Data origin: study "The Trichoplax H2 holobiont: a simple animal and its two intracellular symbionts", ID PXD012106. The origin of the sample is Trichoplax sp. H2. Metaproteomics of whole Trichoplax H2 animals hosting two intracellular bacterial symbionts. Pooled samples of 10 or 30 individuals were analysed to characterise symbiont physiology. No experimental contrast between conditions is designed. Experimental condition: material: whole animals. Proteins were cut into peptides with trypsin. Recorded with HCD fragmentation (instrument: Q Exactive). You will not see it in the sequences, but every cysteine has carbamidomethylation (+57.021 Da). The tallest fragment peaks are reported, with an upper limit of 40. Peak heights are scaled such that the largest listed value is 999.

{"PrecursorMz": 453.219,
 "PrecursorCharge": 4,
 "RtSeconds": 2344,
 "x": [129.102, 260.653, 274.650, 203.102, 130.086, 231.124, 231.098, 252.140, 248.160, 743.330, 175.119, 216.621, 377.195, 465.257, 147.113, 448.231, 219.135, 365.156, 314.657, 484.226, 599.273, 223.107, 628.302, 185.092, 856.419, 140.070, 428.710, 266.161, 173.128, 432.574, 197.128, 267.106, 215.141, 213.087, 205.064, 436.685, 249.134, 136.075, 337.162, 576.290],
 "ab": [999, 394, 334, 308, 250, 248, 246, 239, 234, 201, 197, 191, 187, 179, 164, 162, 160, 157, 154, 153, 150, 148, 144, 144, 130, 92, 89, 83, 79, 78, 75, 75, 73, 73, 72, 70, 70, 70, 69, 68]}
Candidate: KHQAMQTEIDNHETK
How sure: firm, 99%
Modifications: none; Elemental formula: C74H120N24O27S; Theoretical neutral mass: 1808.8475 Da; Matched intensity: 49%; Bonds covered: 7 of 14; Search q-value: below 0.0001; Source protein: SH3 domain-containing protein (TRIADDRAFT_59818, B3S6I6); Protein positions: 835-849; Precursor neutral mass: 1808.847 Da; Order not fixed by the main ion series: K1-H2, Q3-A4, M5-E8, N11-E13
Matched peaks:
mz,ion
129.102,y(1)-H2O
130.086,y(1)-NH3
147.113,y(1)
248.160,y(2)
249.134,b(2)-NH3
266.161,b(2)
314.657,y(5)++
337.162,internal-HQA
377.195,b(3)-NH3
428.710,y(7)++
448.231,b(4)-NH3
465.257,b(4)
484.226,y(8)-H2O++
599.273,y(10)-NH3++
628.302,y(5)
743.330,y(6)
856.419,y(7)